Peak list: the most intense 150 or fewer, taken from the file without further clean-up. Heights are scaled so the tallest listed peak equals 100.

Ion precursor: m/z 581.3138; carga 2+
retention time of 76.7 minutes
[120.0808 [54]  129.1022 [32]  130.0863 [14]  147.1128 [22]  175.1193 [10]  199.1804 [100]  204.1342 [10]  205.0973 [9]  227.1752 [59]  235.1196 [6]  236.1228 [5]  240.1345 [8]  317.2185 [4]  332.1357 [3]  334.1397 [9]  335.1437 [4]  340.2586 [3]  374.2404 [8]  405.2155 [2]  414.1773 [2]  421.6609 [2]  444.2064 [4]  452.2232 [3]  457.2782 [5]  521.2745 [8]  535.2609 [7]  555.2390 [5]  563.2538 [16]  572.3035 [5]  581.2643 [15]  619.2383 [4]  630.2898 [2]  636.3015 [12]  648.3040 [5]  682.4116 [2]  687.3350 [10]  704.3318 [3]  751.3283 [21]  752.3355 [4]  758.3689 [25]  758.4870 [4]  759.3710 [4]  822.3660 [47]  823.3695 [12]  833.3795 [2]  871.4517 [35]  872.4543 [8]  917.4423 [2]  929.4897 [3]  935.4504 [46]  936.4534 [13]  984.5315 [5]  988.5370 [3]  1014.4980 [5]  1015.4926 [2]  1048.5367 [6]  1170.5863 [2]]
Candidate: LLLADDM(+15.99)GLGK (prob. 99%)
PTMs: oxidation on M7; Calculated mass: 1160.6111 Da; Precursor mass error: +1.7 ppm; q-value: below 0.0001; Protein: SWI/SNF-related matrix-associated actin-dependent regulator of chromatin subfamily A-like protein 1 (SMARCAL1, Q9NZC9); Protein positions: 454-464; Species: Homo sapiens; Stretches of unproven order: none
Peak assignments: y1 147.11; y2 204.13; y3 317.22; y4 374.24; y5 521.27; y6 636.30; y7 751.33; y8 822.37; y9 935.45; y10 1048.54; b2 227.18; b3 340.26; y1-H2O 129.10; y1-NH3 130.09; y5-CH4SO 457.28; y7-CH4SO 687.34; y8-CH4SO 758.37; y9-CH4SO 871.45; y9-H2O 917.44; y10-CH4SO 984.53; a2 199.18; parent-H2O(2+) 572.30; y7 13C 752.34; y8-CH4SO 13C 759.37; y8 13C 823.37; y9-CH4SO 13C 872.45; y9 13C 936.45

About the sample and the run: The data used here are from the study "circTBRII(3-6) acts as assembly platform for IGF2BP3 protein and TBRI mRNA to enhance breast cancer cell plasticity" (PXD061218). The sample originates from Homo sapiens. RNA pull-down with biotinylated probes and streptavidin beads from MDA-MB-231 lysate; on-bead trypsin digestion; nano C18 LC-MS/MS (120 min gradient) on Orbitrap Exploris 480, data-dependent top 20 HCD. The sample: strain: MDA-MB-231; material: cell lysate; extract: RNA pull-down with biotinylated antisense probe, on-bead tryptic digest. The proteins were cleaved with trypsin. The measurements used Orbitrap Exploris 480 as the mass spectrometer and HCD for fragmentation.